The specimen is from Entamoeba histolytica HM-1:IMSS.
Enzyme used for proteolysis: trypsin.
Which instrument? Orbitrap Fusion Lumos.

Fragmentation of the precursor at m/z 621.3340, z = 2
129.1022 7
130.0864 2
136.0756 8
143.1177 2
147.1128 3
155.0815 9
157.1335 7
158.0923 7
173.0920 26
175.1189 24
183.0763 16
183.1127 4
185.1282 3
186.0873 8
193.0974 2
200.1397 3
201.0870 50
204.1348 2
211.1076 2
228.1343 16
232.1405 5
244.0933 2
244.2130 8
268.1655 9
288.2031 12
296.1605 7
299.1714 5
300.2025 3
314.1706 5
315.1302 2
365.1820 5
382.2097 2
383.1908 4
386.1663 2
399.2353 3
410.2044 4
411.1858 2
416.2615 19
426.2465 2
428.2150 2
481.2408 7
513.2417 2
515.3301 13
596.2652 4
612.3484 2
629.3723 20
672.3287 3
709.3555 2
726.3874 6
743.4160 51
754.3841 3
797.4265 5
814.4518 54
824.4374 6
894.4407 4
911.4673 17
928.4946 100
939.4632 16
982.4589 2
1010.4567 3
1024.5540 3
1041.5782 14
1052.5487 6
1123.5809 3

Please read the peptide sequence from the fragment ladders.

The neutral mass calculated from the precursor m/z 621.3340 and charge 2+ is 1240.653 Da.

Series: y; read from: C-terminus; start: water plus a proton (19.018):
y1 175.1189: +156.1011 = R
y2 288.2031: +113.0842 = L/I
y3 416.2615: +128.0584 = Q
y4 515.3301: +99.0686 = V
y5 629.3723: +114.0422 = N
y6 743.4160: +114.0437 = N
y7 814.4518: +71.0358 = A
y8 928.4946: +114.0428 = N
y9 1041.5782: +113.0836 = L/I
Between the last y ion and the whole peptide (MH+): 200.08 = possibly A + E (order not shown)

Stepping through the b ions from the N-terminus, beginning from a proton (1.007):
b2 201.0870: +200.0797 = possibly A + E (order not shown)
b3 314.1706: +113.0836 = L/I
b4 428.2150: +114.0444 = N

Combined: [200.0797 Da]LNANNVQLR. These steps give only the mass of each gap. L stands for leucine or isoleucine, which have the same mass.

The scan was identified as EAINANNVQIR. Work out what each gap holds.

- EA: calculated 200.080, observed 200.0797
The whole peptide comes to 1240.652 Da, against 1240.653 measured.

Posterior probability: 0.99
Assigned peaks: 175.1189 y1, 288.2031 y2, 416.2615 y3, 515.3301 y4, 629.3723 y5, 743.4160 y6, 814.4518 y7, 928.4946 y8, 1041.5782 y9, 201.0870 b2, 314.1706 b3, 428.2150 b4, 158.0923 y1-NH3, 399.2353 y3-NH3, 612.3484 y5-NH3, 726.3874 y6-NH3, 797.4265 y7-NH3, 911.4673 y8-NH3, 1024.5540 y9-NH3, 183.0763 b2-H2O, 296.1605 b3-H2O, 410.2044 b4-H2O, 411.1858 b4-NH3, 481.2408 b5-H2O, 596.2652 b6-NH3, 173.0920 a2, 157.1335 internal-AI-CO, 185.1282 internal-AI, 186.0873 internal-NA, 200.1397 internal-IN-CO, 228.1343 internal-IN, 299.1714 internal-AIN